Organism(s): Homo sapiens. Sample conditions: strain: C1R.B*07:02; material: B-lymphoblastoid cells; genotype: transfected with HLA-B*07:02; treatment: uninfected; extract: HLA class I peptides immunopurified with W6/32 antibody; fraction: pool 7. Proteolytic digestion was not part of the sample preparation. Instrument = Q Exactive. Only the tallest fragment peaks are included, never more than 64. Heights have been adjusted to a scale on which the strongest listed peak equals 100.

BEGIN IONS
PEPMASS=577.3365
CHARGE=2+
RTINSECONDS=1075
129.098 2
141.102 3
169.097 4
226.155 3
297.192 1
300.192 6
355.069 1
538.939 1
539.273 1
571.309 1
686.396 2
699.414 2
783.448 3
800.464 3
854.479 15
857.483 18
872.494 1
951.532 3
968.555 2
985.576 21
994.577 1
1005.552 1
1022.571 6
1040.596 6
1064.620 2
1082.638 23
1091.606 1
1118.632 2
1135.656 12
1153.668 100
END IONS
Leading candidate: APKGTKRDPAL, 0.99
Modified residues: none | Elemental formula: C50H88N16O15 | Theoretical neutral mass: 1152.6615 Da | Precursor error: -2.6 ppm | Matched intensity: 87% | Bond coverage: 8 of 10 | Residues whose order the peaks leave open: K6-D8
Ion assignments: {"a2+": 141.102, "b2+": 169.097, "int. PK": 226.155, "b3+": 297.192, "y3+": 300.192, "y6+": 699.414, "y7+": 800.464, "b8+": 854.479, "y8+": 857.483, "b9+": 951.532, "y9-NH3+": 968.555, "y9+": 985.576, "a10+": 994.577, "b10-NH3+": 1005.552, "b10+": 1022.571, "y10-H2O+": 1064.620, "y10+": 1082.638, "p+": 1153.668}